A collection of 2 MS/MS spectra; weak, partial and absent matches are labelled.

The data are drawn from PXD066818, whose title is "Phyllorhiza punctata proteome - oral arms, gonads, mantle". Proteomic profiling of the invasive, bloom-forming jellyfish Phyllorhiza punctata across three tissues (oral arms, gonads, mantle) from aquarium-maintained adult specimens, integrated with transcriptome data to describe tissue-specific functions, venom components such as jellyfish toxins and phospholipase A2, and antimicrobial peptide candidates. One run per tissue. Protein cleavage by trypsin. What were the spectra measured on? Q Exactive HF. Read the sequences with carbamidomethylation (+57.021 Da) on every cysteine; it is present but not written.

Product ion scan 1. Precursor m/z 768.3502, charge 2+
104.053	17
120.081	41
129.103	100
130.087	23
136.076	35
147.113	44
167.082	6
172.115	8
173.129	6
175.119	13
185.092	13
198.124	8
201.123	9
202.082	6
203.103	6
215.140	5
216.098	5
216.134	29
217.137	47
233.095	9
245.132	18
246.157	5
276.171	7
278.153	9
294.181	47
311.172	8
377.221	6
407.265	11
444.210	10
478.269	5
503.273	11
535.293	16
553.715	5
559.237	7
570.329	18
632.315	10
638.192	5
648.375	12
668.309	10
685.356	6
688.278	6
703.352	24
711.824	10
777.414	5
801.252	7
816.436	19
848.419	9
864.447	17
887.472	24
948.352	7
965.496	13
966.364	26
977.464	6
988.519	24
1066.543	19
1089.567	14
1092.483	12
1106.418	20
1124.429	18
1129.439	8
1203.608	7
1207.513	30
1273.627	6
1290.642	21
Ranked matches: {"GNRDDEYDYLFK as its M+1 isotope": "55%", "SIM(ox)NPEYDYLFK": "45%"}
The evidence is split between these peptides.
Measured neutral mass: 1534.686 Da (M+1 peak)
Fragment annotation under the best match: {"120.081": "imm(F)", "129.103": "y1-H2O", "130.087": "y1-NH3", "136.076": "imm(Y)", "147.113": "y1", "276.171": "y2-H2O", "294.181": "y2", "407.265": "y3", "570.329": "y4", "685.356": "y5", "848.419": "y6", "977.464": "y7", "1092.483": "y8", "1207.513": "y9"}

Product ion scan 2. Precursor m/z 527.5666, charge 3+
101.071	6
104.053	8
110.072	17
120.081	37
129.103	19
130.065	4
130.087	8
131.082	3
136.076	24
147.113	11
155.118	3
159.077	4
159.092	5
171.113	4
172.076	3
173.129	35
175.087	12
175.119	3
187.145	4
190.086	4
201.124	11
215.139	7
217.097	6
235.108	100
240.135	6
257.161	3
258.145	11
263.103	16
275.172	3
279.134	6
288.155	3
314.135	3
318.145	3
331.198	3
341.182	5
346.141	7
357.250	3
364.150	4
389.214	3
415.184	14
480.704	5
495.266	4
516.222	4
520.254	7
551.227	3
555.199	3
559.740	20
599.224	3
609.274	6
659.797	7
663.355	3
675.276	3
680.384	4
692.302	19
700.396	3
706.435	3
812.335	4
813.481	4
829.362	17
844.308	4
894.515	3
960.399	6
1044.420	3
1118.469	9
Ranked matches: not identified
Measured neutral mass: 1579.678 Da